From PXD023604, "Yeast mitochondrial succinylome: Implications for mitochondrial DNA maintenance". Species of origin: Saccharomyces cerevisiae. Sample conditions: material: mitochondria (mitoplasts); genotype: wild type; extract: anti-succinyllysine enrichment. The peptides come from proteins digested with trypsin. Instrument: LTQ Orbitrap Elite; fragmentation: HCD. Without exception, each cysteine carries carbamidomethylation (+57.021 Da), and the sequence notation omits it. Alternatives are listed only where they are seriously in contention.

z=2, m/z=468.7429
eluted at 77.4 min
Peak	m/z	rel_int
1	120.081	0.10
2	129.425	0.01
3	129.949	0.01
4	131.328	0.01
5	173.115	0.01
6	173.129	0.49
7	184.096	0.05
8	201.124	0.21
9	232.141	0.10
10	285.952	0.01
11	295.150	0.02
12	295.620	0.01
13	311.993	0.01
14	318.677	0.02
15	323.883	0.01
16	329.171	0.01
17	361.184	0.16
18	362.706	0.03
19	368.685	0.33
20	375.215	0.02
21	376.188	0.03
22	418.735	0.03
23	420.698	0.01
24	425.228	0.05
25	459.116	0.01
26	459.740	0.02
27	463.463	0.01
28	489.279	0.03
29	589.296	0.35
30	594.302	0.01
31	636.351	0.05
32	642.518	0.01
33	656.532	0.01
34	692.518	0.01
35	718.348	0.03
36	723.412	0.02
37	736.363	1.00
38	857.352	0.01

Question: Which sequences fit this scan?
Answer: SLFK[Succinyl]EGR (confidence 0.99)

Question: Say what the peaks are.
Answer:
736.36 y5
173.13 a2
589.30 y4
368.69 y5++
201.12 b2
361.18 y3
120.08 F immonium
232.14 y2
425.23 y6++
718.35 y5-H2O
376.19 FK[Succinyl] internal
459.74 prec-H2O++
295.15 y4++

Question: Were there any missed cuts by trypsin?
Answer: None.